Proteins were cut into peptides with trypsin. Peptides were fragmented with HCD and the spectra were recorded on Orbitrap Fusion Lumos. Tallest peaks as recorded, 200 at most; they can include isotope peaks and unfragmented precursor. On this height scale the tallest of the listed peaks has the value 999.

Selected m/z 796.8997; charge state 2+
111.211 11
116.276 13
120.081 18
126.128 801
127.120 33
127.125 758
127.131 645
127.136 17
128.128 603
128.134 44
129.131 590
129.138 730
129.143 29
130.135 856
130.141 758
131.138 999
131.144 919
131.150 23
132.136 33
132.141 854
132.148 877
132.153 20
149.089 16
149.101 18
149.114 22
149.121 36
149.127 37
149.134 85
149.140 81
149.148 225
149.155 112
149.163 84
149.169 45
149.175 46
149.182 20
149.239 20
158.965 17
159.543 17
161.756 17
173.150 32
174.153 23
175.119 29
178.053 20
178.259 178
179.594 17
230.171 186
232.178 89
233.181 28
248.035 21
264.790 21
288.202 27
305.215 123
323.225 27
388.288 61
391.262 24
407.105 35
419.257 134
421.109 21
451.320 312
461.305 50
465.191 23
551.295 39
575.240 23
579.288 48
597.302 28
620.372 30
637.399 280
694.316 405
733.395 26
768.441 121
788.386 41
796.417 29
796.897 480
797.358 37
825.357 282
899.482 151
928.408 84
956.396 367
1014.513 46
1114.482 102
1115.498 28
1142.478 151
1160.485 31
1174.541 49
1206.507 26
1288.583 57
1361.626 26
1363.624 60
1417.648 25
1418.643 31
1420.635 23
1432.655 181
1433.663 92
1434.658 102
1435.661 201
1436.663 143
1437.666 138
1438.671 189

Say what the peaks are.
{"451.320": "y1 +K(tmtpro)", "637.399": "y2 +W", "768.441": "y3 +M", "899.482": "y4 +M", "1014.513": "y5 +D", "1174.541": "y6 +C(cam)", "419.257": "b1 +(tmtpro)-N", "579.288": "b2 +C(cam)", "694.316": "b3 +D", "825.357": "b4 +M", "956.396": "b5 +M", "1142.478": "b6 +W", "620.372": "y2-17", "391.262": "a1", "551.295": "a2", "797.358": "a4", "928.408": "a5", "1114.482": "a6", "788.386": "parent-17^2", "796.897": "parent^2", "407.105": "internal C(cam)DM", "305.215": "cleaved tag", "126.128": "reporter", "127.120": "reporter", "127.125": "reporter", "127.131": "reporter", "127.136": "reporter", "128.128": "reporter", "128.134": "reporter", "129.131": "reporter", "129.138": "reporter", "129.143": "reporter", "130.135": "reporter", "130.141": "reporter", "131.138": "reporter", "131.144": "reporter", "131.150": "reporter", "132.136": "reporter", "132.141": "reporter", "132.148": "reporter", "132.153": "reporter"}

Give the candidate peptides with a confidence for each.
(tmtpro)-NC(cam)DMMWK(tmtpro) [firm]

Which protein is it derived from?
Dihydropteridine reductase (Qdpr, Q8BVI4), residues 100 to 106.

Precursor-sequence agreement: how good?
The expected m/z is 796.8976, making the error +2.7 ppm.

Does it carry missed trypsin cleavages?
The peptide contains none.